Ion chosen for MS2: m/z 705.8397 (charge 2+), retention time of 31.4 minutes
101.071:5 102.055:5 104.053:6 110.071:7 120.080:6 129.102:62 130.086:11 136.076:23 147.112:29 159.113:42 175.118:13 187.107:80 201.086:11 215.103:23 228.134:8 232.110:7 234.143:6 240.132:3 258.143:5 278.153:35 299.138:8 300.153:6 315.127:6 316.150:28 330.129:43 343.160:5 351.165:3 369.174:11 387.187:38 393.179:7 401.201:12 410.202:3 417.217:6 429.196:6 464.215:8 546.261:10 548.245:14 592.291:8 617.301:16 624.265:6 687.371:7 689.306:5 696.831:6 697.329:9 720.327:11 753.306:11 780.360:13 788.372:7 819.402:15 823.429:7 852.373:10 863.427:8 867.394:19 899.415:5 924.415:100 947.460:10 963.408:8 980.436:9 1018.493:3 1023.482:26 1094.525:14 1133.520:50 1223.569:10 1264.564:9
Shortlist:
* RFEDATVQADMK, 95%
Mods: none
Calculated monoisotopic mass: 1409.6609 Da
Mass error: +2.8 ppm
Matched intensity: 33%
Backbone bonds with an ion: 7 of 11
Protein's organism: Nasonia vitripennis
Measured neutral mass: 1409.665 Da
Explained peaks:
101.07 Q immonium
102.06 E immonium
104.05 M immonium
120.08 F immonium
129.10 y1-H2O
130.09 y1-NH3
147.11 y1
278.15 y2
315.13 QAD internal
393.18 y3
401.20 b7-H2O²⁺
410.20 b7²⁺
464.22 y4
548.25 b4
624.27 b11-NH3²⁺
696.83 p-H2O²⁺
697.33 p-NH3²⁺
720.33 b6
819.40 b7
863.43 y8
947.46 b8
1018.49 b9
1133.52 b10
1264.56 b11
Further peaks fit a co-eluting peptide: SVEAVGSYAENQR (2+), giving y1 175.12, b2 187.11, b3 316.15, b4 387.19, y3 417.22, y4 546.26, y5 617.30, y6 780.36, y7 867.39, y8 924.42, y9 1023.48, y10 1094.53, y11 1223.57

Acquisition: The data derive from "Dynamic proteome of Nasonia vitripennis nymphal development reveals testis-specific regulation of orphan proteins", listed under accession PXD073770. Material from Nasonia vitripennis was analysed. Proteins were proteolysed with trypsin. Spectra from Q Exactive HF.